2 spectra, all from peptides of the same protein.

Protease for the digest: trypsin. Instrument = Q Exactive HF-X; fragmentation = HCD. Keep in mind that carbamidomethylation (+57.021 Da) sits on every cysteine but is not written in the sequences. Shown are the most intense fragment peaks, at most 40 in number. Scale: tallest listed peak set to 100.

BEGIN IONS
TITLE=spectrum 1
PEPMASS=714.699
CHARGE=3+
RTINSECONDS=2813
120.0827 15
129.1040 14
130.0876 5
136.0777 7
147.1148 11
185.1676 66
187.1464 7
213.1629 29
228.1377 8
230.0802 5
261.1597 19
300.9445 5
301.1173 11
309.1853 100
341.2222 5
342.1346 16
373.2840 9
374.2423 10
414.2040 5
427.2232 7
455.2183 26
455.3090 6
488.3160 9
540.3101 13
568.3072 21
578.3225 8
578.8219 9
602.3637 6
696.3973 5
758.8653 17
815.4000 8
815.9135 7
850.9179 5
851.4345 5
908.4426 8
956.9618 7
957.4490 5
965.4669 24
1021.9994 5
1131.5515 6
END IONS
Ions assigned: 147.1148 -> y1 +K, 261.1597 -> y2 +N, 374.2423 -> y3 +I, 602.3637 -> y5 +LD, 1131.5515 -> y9, 758.8653 -> y13^2, 815.4000 -> y14^2 +I, 850.9179 -> y15^2 +A, 908.4426 -> y16^2 +S[Formyl], 965.4669 -> y17^2 +N, 1021.9994 -> y18^2 +L, 213.1629 -> b2 +VL, 129.1040 -> y1-18, 130.0876 -> y1-17, 956.9618 -> y17-17^2, 185.1676 -> a2, 301.1173 -> internal NS[Formyl]A, 414.2040 -> internal LNS[Formyl]A, 136.0777 -> imm(Y)
Putative peptide: VLNS[Formyl]AIANAEHNYDLDINK
Reliability: 90%

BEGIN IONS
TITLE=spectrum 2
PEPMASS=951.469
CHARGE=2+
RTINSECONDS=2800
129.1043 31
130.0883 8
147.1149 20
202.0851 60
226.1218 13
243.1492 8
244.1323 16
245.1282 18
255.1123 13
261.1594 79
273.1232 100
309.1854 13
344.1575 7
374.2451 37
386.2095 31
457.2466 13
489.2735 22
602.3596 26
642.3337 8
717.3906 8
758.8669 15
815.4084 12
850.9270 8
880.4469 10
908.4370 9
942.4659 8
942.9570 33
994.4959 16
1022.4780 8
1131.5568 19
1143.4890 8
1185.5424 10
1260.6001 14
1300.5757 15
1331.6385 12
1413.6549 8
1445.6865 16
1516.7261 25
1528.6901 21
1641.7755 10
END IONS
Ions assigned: 147.1149 -> y1 +K, 261.1594 -> y2 +N, 374.2451 -> y3 +I, 489.2735 -> y4 +D, 602.3596 -> y5 +L, 717.3906 -> y6 +D, 880.4469 -> y7 +Y, 994.4959 -> y8 +N, 1131.5568 -> y9 +H, 1260.6001 -> y10 +E, 1331.6385 -> y11 +A, 1445.6865 -> y12 +N, 1516.7261 -> y13 +A, 758.8669 -> y13^2, 815.4084 -> y14^2 +I, 850.9270 -> y15^2 +A, 202.0851 -> b2 +NS, 273.1232 -> b3 +A, 386.2095 -> b4 +I, 457.2466 -> b5 +A, 642.3337 -> b7 +NA, 908.4370 -> b9 +EH, 1022.4780 -> b10 +N, 1185.5424 -> b11 +Y, 1300.5757 -> b12 +D, 1413.6549 -> b13 +L, 1528.6901 -> b14 +D, 1641.7755 -> b15 +I, 129.1043 -> y1-18, 130.0883 -> y1-17, 243.1492 -> y2-18, 244.1323 -> y2-17, 255.1123 -> b3-18, 245.1282 -> a3, 942.4659 -> precursor-18^2, 942.9570 -> precursor-17^2
Putative peptide: NSAIANAEHNYDLDINK
Reliability: 99%

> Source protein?
Large ribosomal subunit protein uL22 (rplV, A0A1D2LCI4, Brochothrix thermosphacta).

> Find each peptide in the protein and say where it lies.
VLNSAIANAEHNYDLDINK (54-72), NSAIANAEHNYDLDINK (56-72).

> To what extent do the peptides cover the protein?
Sequence coverage: 19/114 residues, 17%.